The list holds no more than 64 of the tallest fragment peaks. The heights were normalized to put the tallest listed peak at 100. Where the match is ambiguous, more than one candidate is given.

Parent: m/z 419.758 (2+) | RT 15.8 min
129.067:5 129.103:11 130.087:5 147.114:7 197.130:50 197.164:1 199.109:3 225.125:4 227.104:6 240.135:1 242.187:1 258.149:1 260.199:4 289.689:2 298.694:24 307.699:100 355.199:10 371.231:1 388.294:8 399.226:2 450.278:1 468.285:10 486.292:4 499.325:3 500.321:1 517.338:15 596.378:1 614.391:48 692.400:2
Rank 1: [-17.0265]-QIPEKIK
Estimated confidence: 98%
Alternative assignments: none found
Modifications: cyclisation to pyroglutamate on the N-terminus
Share of listed intensity explained: 95%
Backbone bonds with an ion: 5 of 6
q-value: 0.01
Protein: L-threonine dehydrogenase (C3Y92_00550, A0A4P6HFU0)
Residues: 25-31
Neutral mass: 837.501 Da
Order not fixed by the main ion series: Q1-I2
Identified fragments: y1 at 147.114 | y2 at 260.199 | y3 at 388.294 | y4 at 517.338 | y5 at 614.391 | y5^2 at 307.699 | b2 at 225.125 | b6 at 692.400 | y1-H2O at 129.103 | y1-NH3 at 130.087 | y2-H2O at 242.187 | y4-H2O at 499.325 | y5-H2O at 596.378 | y5-H2O^2 at 298.694 | a2 at 197.130 | internal PE-CO at 199.109 | internal PE at 227.104 | internal EK-H2O at 240.135 | internal EK at 258.149 | internal PEK at 355.199 | internal EKI at 371.231 | internal IPEK at 468.285

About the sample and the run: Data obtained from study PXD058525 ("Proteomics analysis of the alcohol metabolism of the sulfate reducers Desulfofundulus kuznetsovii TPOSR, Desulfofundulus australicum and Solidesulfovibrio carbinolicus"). Conditions of this sample: material: cells; genotype: wild type; treatment: electron donor: ethanol; dose: 20 mM; medium: sulfate basal medium with cobalt and vitamin B12; time: mid-exponential phase. Digestion enzyme: trypsin. Instrument used: Orbitrap Exploris 480. Fragmentation used: HCD.